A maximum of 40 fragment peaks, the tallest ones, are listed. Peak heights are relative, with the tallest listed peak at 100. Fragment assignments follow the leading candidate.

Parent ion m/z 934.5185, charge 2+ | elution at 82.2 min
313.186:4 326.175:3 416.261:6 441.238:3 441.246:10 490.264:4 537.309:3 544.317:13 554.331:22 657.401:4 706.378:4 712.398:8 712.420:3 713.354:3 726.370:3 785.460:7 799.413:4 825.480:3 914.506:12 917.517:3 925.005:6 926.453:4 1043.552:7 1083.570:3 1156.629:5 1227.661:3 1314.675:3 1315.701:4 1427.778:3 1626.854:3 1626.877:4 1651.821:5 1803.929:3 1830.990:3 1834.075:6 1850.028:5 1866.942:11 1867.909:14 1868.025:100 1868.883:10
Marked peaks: 416.261 y3 +QIR, 544.317 y4 +Q, 657.401 y5 +L, 785.460 y6 +Q, 914.506 y7 +E, 1043.552 y8 +E, 1156.629 y9 +L, 1227.661 y10 +A, 1427.778 y12 +IS, 1626.877 y14 +AQ, 313.186 b3 +IQA, 441.246 b4 +Q, 554.331 b5 +I, 712.398 b7 +SA, 825.480 b8 +L, 1083.570 b10 +EE, 537.309 b5-NH3, 1868.025 p
Possible peptides:
1) IQAQISALEEQLQQIR (99%)
PTMs: none; Calculated monoisotopic mass: 1867.0163 Da; Intensity explained: 67%; Source protein: Keratin, type I cytoskeletal 10 (KRT10, P13645); Precursor neutral mass: 1867.022 Da; Cleavage: one end was not made by the enzyme

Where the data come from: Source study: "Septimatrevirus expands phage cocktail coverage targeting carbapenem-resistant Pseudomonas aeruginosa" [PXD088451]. Protease for the digest: trypsin. Acquisition instrument: timsTOF HT.